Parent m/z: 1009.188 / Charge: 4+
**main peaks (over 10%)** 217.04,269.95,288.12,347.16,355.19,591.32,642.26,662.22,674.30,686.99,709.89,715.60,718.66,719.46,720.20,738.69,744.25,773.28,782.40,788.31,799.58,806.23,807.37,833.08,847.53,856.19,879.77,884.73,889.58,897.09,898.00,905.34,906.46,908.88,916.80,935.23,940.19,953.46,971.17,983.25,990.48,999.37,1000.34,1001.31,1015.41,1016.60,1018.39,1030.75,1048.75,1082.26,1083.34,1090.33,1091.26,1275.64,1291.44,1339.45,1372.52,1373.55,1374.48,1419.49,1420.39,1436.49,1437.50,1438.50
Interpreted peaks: 347.16 y_3 +AEK, 662.22 y_6 +AED, 806.23 y_8 +GS, 935.23 y_9 +E, 1082.26 y_10 +M[Oxidation], 1339.45 y_13 +SGL, 1436.49 y_14 +P, 718.66 y_14²⁺, 1372.52 y_27²⁺, 1048.75 y_30³⁺ +DRE, 1419.49 b_11, 738.69 b_12²⁺ +G, 782.40 b_13²⁺ +S, 906.46 b_15²⁺ +FT, 999.37 b_17²⁺ +EG, 788.31 y_8-H2O, 953.46 y_19-H2O²⁺, 744.25 b_6-NH3, 1090.33 b_19-H2O²⁺, 807.37 y_8 13C, 1420.39 b_11 13C, 1437.50 y_14 13C
Possible sequences:
#1 LEDQM[Oxidation]QEDREEGSFTEGLSEASLPSGLM[Oxidation]EGSAEDAEK (prob. 99%)
Calculated mass: 4032.7212 Da; Matched intensity: 42%; Bonds covered: 14 of 36; Observed mass: 4032.723 Da; Order not fixed by the main ion series: L1-E7, D8-E10, F14-T15, E16-G17, L18-L23, S25-L27, G30-S31, A32-D34, A35-K37

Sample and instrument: Species in the dataset: Rattus norvegicus and Mus musculus. The fragment scans are low resolution (about ±0.5 m/z).